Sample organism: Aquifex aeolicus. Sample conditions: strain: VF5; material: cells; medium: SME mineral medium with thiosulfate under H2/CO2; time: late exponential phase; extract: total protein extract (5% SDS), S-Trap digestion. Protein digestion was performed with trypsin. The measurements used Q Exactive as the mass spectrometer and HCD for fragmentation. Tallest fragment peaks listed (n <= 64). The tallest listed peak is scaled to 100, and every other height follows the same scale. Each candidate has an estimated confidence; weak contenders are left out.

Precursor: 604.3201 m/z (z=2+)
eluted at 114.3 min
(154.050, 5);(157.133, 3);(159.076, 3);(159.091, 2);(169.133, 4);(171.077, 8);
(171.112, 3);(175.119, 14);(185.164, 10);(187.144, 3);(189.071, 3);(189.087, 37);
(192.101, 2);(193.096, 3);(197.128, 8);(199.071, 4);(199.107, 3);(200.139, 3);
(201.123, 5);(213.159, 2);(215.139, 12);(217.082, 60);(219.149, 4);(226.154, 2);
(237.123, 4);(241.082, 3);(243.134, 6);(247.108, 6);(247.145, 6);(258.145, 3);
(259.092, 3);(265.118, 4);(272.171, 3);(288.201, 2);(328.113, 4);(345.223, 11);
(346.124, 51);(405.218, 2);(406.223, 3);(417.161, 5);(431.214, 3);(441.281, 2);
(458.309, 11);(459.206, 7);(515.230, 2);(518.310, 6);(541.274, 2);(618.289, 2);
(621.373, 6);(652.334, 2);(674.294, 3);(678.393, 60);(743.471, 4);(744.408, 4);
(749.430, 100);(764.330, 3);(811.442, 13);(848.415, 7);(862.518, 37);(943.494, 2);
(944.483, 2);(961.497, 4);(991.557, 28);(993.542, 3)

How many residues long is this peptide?
Number of residues: 11.

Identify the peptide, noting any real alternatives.
- SEEIAGYLGLR (0.99)

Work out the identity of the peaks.
y1 (175.119); y2 (288.201); y3 (345.223); y4 (458.309); y5 (621.373); y6 (678.393); y7 (749.430); y8 (862.518); y9 (991.557); b2 (217.082); b3 (346.124); b4 (459.206); y4-NH3 (441.281); b2-H2O (199.071); b3-H2O (328.113); a2 (189.087); a4 (431.214); LG internal (171.112); EI-CO internal (215.139); EE-H2O internal (241.082); EI internal (243.134); EE internal (259.092)

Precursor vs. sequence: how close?
Expected m/z 604.3195; deviation +1.0 ppm.

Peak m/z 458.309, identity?
The signal at m/z 458.309 is annotated y4: the last 4 residues (LGLR), charge 1+.

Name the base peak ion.
m/z: 749.430 | Ion: y7 | Description: the last 7 residues (AGYLGLR), charge 1+

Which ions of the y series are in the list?
y1, y2, y3, y4, y5, y6, y7, y8 and y9.